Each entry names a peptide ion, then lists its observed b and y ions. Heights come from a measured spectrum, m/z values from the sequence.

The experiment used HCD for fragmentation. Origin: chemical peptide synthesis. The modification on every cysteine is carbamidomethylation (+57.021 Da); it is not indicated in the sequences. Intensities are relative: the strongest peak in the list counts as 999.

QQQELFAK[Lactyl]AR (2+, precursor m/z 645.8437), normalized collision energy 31
175.119 409 y1
246.156 262 y2
257.124 263 b2
332.692 11 y5(2+)
385.183 83 b3
446.272 169 y3
514.226 29 b4
517.309 671 y4
664.378 999 y5
774.378 16 b6
777.462 564 y6
845.415 35 b7
906.504 437 y7
1034.563 462 y8
1116.568 2 b9
1162.621 26 y9

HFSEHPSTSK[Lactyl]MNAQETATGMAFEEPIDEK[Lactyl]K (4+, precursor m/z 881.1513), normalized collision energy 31
147.113 425 y1
285.135 147 b2
347.229 112 y2
352.695 36 y5(2+)
401.221 255 y6(2+)
404.188 86 b10(3+)
462.204 60 b8(2+)
470.227 58 y11(3+)
476.271 233 y3
501.209 114 b4
509.561 91 b13(3+)
552.247 37 b14(3+)
591.298 189 y4
595.262 112 b15(3+)
603.798 75 y9(2+)
605.778 97 b10(2+)
628.944 109 b16(3+)
638.268 212 b5
639.317 21 y10(2+)
671.298 218 b11(2+)
686.306 46 b18(3+)
704.383 65 y5
705.313 112 b19(3+)
728.320 251 b12(2+)
733.348 13 y12(2+)
735.321 135 b6
763.838 234 b13(2+)
801.435 999 y6
822.353 178 b7
827.868 412 b14(2+)
892.389 377 b15(2+)
930.478 385 y7
942.913 101 b16(2+)
978.431 68 b17(2+)
1028.955 271 b18(2+)
1057.466 254 b19(2+)
1059.520 200 y8
1122.986 293 b20(2+)
1158.505 64 b21(2+)
1206.589 352 y9
1210.549 35 b10
1232.039 183 b22(2+)
1277.626 111 y10
1296.560 22 b23(2+)
1361.081 165 b24(2+)
1408.667 63 y11
1465.688 100 y12
1566.736 37 y13
1783.770 35 b15

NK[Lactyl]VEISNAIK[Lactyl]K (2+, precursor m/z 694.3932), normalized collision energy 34
147.113 96 y1
315.166 999 b2
347.229 407 y2
414.235 235 b3
460.313 113 y3
531.350 55 y4
543.277 89 b4
645.393 58 y5
732.425 260 y6
845.509 186 y7
974.552 495 y8
1073.620 593 y9

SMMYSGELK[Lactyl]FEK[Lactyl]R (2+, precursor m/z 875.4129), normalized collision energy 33
175.119 147 y1
219.080 760 b2
350.120 320 b3
375.235 243 y2
482.777 7 y6(2+)
504.278 138 y3
513.184 25 b4
550.244 7 b9(2+)
600.216 11 b5
651.346 303 y4
657.237 7 b6
700.856 6 y10(2+)
786.280 15 b7
851.462 324 y5
899.364 6 b8
964.546 309 y6
1093.589 117 y7
1150.610 578 y8
1237.642 999 y9
1400.706 519 y10
1531.746 481 y11

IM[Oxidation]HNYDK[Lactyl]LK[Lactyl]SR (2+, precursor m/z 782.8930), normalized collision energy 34
175.119 235 y1
261.127 67 b2
262.151 115 y2
398.186 74 b3
462.267 114 y3
512.229 67 b4
575.351 175 y4
652.833 837 y9(2+)
726.351 195 y10(2+)
775.467 407 y5
890.494 314 y6
1053.557 585 y7
1167.600 999 y8
1304.659 527 y9

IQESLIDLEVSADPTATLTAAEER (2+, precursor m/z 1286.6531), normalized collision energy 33
175.119 85 y1
242.150 180 b2
304.162 114 y2
371.193 96 b3
433.204 34 y3
458.225 85 b4
504.241 68 y4
571.309 56 b5
575.278 61 y5
676.326 69 y6
789.410 37 y7
799.420 37 b7
890.458 59 y8
961.495 47 y9
1159.595 999 y11
1274.622 99 y12
1345.659 103 y13
1432.691 226 y14
1531.760 135 y15
1660.802 65 y16
1773.886 44 y17
1888.913 74 y18